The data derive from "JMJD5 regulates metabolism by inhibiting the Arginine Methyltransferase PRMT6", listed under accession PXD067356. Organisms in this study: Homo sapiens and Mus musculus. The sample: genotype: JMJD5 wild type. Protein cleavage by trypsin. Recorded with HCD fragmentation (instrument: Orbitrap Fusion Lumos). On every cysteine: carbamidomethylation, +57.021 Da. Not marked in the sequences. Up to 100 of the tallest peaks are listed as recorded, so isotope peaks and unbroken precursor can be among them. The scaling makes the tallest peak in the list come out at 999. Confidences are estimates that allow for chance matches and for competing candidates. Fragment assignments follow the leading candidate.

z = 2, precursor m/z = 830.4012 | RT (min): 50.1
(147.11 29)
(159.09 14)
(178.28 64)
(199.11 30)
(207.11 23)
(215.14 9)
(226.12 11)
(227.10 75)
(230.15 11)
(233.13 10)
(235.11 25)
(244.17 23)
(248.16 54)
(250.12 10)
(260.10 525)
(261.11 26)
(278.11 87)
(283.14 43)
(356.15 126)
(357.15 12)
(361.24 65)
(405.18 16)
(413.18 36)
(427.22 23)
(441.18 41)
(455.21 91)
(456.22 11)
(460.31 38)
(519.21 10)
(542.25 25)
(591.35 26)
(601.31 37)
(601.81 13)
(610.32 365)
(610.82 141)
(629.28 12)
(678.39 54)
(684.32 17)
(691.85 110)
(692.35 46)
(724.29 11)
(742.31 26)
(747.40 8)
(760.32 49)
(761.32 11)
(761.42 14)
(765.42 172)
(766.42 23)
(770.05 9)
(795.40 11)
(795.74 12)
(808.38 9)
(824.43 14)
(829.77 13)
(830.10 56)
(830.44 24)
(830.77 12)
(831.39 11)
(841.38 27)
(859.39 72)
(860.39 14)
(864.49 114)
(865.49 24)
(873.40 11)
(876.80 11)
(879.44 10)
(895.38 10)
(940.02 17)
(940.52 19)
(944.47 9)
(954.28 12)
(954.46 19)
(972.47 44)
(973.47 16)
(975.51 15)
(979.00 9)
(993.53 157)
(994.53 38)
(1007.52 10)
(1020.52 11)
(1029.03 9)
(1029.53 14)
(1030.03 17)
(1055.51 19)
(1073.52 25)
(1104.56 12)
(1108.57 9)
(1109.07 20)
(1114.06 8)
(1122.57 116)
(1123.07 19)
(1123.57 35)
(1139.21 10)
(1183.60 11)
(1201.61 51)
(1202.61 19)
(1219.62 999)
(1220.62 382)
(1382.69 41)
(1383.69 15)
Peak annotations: 147.11 (y1 +K), 248.16 (y2 +T), 361.24 (y3 +L), 460.31 (y4 +V), 591.35 (y5 +M), 678.39 (y6 +S), 765.42 (y7 +S), 864.49 (y8 +V), 993.53 (y9 +E), 1122.57 (y10 +E), 1219.62 (y11 +P), 610.32 (y11++), 1382.69 (y12 +Y), 691.85 (y12++), 278.11 (b2 +[+43.0058]-SF), 441.18 (b3 +Y), 895.38 (b7), 230.15 (y2-H2O), 747.40 (y7-H2O), 975.51 (y9-H2O), 1104.56 (y10-H2O), 1201.61 (y11-H2O), 601.31 (y11-H2O++), 260.10 (b2-H2O), 250.12 (a2), 413.18 (a3), 199.11 (int. PE-CO), 215.14 (int. LT), 227.10 (int. PE), 356.15 (int. PEE), 405.18 (int. VSSM), 455.21 (int. PEEV), 519.21 (int. YPEE), 542.25 (int. PEEVS), 629.28 (int. PEEVSS), 261.11 (b2-H2O isotope), 357.15 (int. PEE isotope), 456.22 (int. PEEV isotope), 601.81 (y11-H2O++ isotope), 610.82 (y11++ isotope), 692.35 (y12++ isotope), 766.42 (y7 isotope), 865.49 (y8 isotope), 994.53 (y9 isotope), 1123.57 (y10 isotope), 1202.61 (y11-H2O isotope), 1220.62 (y11 isotope), 1383.69 (y12 isotope)
Possible identities:
* [+43.0058]-SFYPEEVSSMVLTK, 0.90
Modified residues: carbamylation on the N-terminus | Calculated mass: 1658.7862 Da | Precursor mass error: +1.0 ppm | Share of listed intensity explained: 81% | Neutral mass: 1658.788 Da | Residues whose order the peaks leave open: S1-F2